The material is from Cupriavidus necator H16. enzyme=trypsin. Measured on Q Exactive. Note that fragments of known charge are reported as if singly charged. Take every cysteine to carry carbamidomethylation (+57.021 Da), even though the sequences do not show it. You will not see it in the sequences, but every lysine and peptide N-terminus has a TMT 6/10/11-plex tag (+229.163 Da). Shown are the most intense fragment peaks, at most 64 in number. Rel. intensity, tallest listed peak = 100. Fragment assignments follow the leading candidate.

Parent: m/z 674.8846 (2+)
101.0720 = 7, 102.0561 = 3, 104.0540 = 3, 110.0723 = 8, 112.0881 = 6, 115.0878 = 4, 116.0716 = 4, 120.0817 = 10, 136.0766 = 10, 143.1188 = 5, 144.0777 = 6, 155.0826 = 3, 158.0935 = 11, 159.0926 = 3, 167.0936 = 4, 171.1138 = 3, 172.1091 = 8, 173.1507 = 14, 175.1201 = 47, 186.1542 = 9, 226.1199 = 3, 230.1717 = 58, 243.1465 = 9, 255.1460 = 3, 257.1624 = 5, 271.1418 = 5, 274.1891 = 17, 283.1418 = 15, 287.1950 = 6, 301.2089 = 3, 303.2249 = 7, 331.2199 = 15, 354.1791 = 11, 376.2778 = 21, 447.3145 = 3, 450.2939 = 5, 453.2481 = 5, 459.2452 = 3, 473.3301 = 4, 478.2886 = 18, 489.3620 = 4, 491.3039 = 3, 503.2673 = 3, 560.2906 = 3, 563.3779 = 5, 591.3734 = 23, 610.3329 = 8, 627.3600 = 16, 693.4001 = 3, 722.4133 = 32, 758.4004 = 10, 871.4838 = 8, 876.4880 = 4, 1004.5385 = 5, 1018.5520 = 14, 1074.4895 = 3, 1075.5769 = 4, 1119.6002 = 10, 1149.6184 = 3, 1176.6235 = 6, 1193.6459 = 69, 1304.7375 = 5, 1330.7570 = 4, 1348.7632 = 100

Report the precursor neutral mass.
Mass (neutral) 1347.755 Da, computed as (m/z − 1.00728) × 2.

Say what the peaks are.
175.1201: y1
274.1891: y2
627.3600: y6
758.4004: y7
871.4838: y8
1018.5520: y9
331.2199: b1
478.2886: b2
591.3734: b3
722.4133: b4
876.4880: b6
1004.5385: b7
1075.5769: b8
158.0935: y1-NH3
257.1624: y2-NH3
610.3329: y6-NH3
303.2249: a1
450.2939: a2
563.3779: a3
1348.7632: precursor
283.1418: internal PGQ
354.1791: internal PGQA
453.2481: internal PGQAV
101.0720: imm Q
104.0540: imm M
112.0881: imm R-NH3
120.0817: imm F
230.1717: whole tag

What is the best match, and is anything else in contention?
TFIMPGQAVR - secure, 99%

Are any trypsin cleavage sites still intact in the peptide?
Zero missed sites.